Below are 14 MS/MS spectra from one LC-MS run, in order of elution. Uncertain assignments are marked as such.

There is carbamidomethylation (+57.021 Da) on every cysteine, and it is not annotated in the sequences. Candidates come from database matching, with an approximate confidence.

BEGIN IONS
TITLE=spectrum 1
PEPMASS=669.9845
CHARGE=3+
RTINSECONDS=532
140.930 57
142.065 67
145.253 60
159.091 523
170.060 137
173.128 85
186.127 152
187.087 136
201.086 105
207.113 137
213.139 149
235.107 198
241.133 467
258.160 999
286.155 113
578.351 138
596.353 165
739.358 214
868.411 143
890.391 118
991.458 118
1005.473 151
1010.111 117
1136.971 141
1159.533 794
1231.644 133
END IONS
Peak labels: immonium W (159.091); int. EA (201.086); int. SF-CO (207.113); int. SF (235.107); a2 (258.160); b2 (286.155); y6 (739.358); y7 (868.411); y8 (1005.473); y10 (1159.533)
Putative peptide: WVSFIDTPGHEAFSQMR (high)
Modified residues: none
Theoretical neutral mass: 2006.9309 Da
Precursor error: +0.4 ppm

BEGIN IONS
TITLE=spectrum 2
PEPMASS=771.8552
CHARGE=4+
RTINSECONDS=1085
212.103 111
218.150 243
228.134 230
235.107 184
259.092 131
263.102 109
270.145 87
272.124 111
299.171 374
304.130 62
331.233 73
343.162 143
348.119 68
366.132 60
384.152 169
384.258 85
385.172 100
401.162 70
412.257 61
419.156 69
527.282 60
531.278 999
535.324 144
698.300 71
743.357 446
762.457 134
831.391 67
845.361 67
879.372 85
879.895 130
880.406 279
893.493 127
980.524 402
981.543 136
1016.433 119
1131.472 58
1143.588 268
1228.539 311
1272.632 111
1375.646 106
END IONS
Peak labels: int. PN (212.103); y2 (218.150); int. LN (228.134); int. FS (235.107); int. DF (263.102); b3 (299.171); int. NID (343.162); int. YSD-H2O (348.119); int. YSD (366.132); int. DPNG (384.152); a4 (384.258); int. PSEA (385.172); b4 (412.257); b5 (527.282); y5 (531.278); int. PNHHPD (698.300); y7 (743.357); b8-NH3 (831.391); y16(2+) (879.895); y12 (1375.646)
Putative peptide: ALNIDFSSLYSDPNGDFPNHHPDPSEAK (low) or ALNIDFSSLYSDPDGNFPNHHPDPSEAK (low)

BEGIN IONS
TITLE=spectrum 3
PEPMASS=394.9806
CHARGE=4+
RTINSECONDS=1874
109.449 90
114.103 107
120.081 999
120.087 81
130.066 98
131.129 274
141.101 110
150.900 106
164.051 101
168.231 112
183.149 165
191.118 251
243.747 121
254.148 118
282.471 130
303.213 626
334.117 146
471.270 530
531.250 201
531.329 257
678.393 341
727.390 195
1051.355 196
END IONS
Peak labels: immonium F (120.081); int. GVP (254.148); y2 (303.213); b4 (471.270); y4 (531.329); y5 (678.393)
Putative peptide: KWGVPLAFFIDKR (high)
Modified residues: none
Theoretical neutral mass: 1575.8926 Da
Precursor error: +0.5 ppm

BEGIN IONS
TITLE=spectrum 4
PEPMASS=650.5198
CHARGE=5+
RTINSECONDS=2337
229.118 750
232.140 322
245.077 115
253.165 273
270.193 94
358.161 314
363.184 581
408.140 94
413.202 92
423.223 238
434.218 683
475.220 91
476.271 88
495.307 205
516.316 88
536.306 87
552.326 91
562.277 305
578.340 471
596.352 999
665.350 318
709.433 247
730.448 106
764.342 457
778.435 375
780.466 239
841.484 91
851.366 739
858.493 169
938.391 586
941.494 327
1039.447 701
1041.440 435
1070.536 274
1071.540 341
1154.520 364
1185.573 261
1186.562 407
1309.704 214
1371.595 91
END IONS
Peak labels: y2 (232.140); int. ED (245.077); b2-NH3 (253.165); b2 (270.193); y3 (363.184); y4 (434.218); b4 (495.307); y5 (562.277); b5-H2O (578.340); b5 (596.352); b6 (709.433); y7 (764.342); b7 (780.466); y8 (851.366); y9 (938.391); y10 (1039.447); b12 (1309.704)
Putative peptide: IRPQTIAAEDTLHDMGIFSITSSDSQAMGR (high)
Modified residues: none
Theoretical neutral mass: 3247.5602 Da
Precursor error: +0.8 ppm

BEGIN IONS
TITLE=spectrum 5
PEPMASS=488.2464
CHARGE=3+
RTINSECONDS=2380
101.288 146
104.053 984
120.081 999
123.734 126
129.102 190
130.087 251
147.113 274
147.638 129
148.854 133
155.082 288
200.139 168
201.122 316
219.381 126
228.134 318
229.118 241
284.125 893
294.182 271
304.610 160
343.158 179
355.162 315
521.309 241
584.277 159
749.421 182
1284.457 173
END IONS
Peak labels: immonium M (104.053); immonium F (120.081); y1-H2O (129.102); y1-NH3 (130.087); y1 (147.113); int. PG (155.082); int. IN-CO (200.139); a2 (201.122); int. IN (228.134); b2 (229.118); int. PGE (284.125); y2 (294.182); int. DIN (343.158); int. PGEA (355.162); y4 (521.309); y6 (749.421)
Putative peptide: IDPGEAMDINLFK (high)
Modified residues: none
Theoretical neutral mass: 1461.7174 Da
Precursor error: +0.0 ppm

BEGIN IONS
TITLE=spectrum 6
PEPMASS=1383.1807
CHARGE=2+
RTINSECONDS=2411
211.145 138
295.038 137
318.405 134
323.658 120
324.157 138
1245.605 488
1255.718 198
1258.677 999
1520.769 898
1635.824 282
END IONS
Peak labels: int. PI (211.145); int. PEP (324.157); b12 (1245.605); y11 (1258.677); y13 (1520.769)
Putative peptide: SASPEPIYATIDFDEANQAGFPLRR (low)

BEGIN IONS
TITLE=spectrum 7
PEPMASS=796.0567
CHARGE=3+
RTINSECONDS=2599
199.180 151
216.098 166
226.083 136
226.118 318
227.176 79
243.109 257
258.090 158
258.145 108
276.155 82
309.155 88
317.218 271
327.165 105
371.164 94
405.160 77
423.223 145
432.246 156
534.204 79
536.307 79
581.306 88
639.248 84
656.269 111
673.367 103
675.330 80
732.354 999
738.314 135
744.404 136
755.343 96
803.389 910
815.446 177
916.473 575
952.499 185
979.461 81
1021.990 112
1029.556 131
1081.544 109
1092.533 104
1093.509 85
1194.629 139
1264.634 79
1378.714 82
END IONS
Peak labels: b2 (216.098); y2-H2O (258.145); y2 (276.155); b3-NH3 (327.165); int. PCF (405.160); y3 (423.223); int. PCFE (534.204); y4 (536.307); y5 (673.367); y6 (744.404); y7 (815.446); y8 (952.499); y17(2+) (1021.990); y9 (1081.544); y10 (1194.629)
Putative peptide: TNKPCFESEVLEHAAHLFEK (very high)
Modified residues: only the fixed ones
Theoretical neutral mass: 2385.1423 Da
Precursor error: +2.5 ppm

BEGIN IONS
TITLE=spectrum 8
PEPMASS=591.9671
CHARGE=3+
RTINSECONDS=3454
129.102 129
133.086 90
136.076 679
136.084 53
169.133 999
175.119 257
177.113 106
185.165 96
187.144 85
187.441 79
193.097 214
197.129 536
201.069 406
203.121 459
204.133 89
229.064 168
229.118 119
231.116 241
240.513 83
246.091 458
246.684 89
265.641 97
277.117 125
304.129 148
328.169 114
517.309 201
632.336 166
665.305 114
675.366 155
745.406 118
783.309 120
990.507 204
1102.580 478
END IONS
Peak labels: y1 (175.119); b2-NH3 (229.064); b2 (246.091); int. PVM (328.169); y4 (517.309); y5 (632.336); y9 (1102.580)
Putative peptide: MNPVMVLDEIDKVDR (high)
Modified residues: none
Theoretical neutral mass: 1772.8801 Da
Precursor error: -0.3 ppm

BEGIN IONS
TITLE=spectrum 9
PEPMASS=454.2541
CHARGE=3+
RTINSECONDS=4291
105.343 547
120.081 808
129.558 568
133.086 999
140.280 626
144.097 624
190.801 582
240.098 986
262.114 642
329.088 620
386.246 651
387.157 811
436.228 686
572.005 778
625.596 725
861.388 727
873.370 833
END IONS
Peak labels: immonium F (120.081); b2-H2O (240.098); b3 (387.157)
Putative peptide: EQELINLFNLK (low)

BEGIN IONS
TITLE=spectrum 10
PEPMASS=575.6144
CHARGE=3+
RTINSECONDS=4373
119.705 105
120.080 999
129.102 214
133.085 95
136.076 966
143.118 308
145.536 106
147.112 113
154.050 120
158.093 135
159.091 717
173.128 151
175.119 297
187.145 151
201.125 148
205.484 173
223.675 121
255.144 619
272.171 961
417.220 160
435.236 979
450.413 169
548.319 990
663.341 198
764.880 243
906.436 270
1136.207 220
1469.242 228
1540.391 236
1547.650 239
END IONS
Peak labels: immonium F (120.080); immonium Y (136.076); y1-NH3 (158.093); immonium W (159.091); int. SL-CO (173.128); y1 (175.119); int. SL (201.125); y2-NH3 (255.144); y2 (272.171); y3 (435.236); y4 (548.319); y5 (663.341); y7 (906.436)
Putative peptide: WFDSLGIENDLYPR (high)
Modified residues: none
Theoretical neutral mass: 1723.8206 Da
Precursor error: +0.5 ppm

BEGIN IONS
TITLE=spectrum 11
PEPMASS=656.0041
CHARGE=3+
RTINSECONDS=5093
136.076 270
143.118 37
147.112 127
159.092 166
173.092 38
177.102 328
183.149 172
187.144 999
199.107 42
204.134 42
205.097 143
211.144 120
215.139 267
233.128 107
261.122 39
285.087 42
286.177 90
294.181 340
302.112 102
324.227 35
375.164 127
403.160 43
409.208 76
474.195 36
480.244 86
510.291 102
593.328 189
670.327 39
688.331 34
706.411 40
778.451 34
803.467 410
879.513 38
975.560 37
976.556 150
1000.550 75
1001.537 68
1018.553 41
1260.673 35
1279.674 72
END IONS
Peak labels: immonium Y (136.076); y1 (147.112); immonium W (159.092); int. AT (173.092); int. PI-CO (183.149); a2 (187.144); int. TP (199.107); int. PI (211.144); b2 (215.139); int. PY-CO (233.128); int. PY (261.122); b3 (286.177); y2 (294.181); int. WD (302.112); int. PII (324.227); int. PYN (375.164); int. TWD (403.160); y3 (409.208); int. ATWD (474.195); y4 (480.244); int. PIIAD (510.291); y5 (593.328); b6 (688.331); y6 (706.411); y7 (803.467); y9-H2O (1000.550); y9-NH3 (1001.537); y9 (1018.553); y11-H2O (1260.673)
Putative peptide: TIATWDPYNTPIIADFK (very high)
Modified residues: none
Theoretical neutral mass: 1964.9884 Da
Precursor error: +1.1 ppm

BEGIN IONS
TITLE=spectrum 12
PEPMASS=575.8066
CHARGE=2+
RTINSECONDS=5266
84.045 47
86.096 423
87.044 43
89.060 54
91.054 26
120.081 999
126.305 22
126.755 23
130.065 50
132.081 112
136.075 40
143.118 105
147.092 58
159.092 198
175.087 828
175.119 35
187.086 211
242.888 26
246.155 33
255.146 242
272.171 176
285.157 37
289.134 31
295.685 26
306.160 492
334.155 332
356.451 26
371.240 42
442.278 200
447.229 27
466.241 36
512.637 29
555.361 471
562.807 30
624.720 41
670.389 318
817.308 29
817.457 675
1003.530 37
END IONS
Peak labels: immonium L/I (86.096); immonium F (120.081); immonium W (159.092); y1 (175.119); y2-NH3 (255.146); y2 (272.171); a2 (306.160); b2 (334.155); y3 (371.240); y4 (442.278); y5 (555.361); y6 (670.389); y7 (817.457); y8 (1003.530)
Putative peptide: FWFDLAVPR (very high)
Modified residues: none
Theoretical neutral mass: 1149.5971 Da
Precursor error: +1.3 ppm

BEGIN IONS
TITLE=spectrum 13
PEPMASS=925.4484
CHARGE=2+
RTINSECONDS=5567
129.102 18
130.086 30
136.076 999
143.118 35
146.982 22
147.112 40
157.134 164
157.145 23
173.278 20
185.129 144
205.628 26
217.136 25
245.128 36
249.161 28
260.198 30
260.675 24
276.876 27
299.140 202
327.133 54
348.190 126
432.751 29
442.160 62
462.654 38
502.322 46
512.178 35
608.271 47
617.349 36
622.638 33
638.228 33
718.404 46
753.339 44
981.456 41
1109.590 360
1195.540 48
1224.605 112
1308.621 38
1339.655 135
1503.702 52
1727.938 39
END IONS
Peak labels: y1-H2O (129.102); y1-NH3 (130.086); immonium Y (136.076); y1 (147.112); a2 (157.134); b2 (185.129); int. PF-CO (217.136); int. PF (245.128); y2 (260.198); int. YY-CO (299.140); int. YY (327.133); b3 (348.190); int. YYD (442.160); y4 (502.322); b5-H2O (608.271); y5 (617.349); y6 (718.404); y9 (1109.590); y10 (1224.605); y11 (1339.655)
Putative peptide: ALYYDDPFFTDELIK (very high)
Modified residues: none
Theoretical neutral mass: 1848.8822 Da
Precursor error: +0.0 ppm

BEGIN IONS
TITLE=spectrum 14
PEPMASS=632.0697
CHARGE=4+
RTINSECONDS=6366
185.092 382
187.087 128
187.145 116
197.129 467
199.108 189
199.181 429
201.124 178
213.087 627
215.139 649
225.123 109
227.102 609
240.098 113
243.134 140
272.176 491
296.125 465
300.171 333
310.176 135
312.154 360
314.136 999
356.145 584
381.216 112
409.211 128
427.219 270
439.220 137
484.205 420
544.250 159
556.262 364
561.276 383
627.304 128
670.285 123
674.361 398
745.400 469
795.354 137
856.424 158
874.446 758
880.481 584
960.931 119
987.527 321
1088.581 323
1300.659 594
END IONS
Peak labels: int. SP (185.092); int. PE-CO (199.108); int. LS (201.124); int. PD (213.087); a2 (215.139); b2-H2O (225.123); int. PE (227.102); b2 (243.134); int. WL-CO (272.176); int. SPE-H2O (296.125); int. WL (300.171); y2 (310.176); b3-H2O (312.154); int. SPE (314.136); int. PEE (356.145); b4-H2O (409.211); b4 (427.219); int. PEEQ (484.205); y4-NH3 (544.250); b5 (556.262); y4 (561.276); int. PEEQW (670.285); y5 (674.361); y6 (745.400); b7-H2O (795.354); y7-H2O (856.424); y7 (874.446); y8 (987.527); y9 (1088.581); y11 (1300.659)
Putative peptide: ELSPEEQWLLPDTIEAINHYK (very high)
Modified residues: none
Theoretical neutral mass: 2524.2486 Da
Precursor error: +0.4 ppm

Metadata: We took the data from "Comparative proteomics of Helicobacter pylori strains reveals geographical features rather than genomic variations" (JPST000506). Proteolysis: trypsin.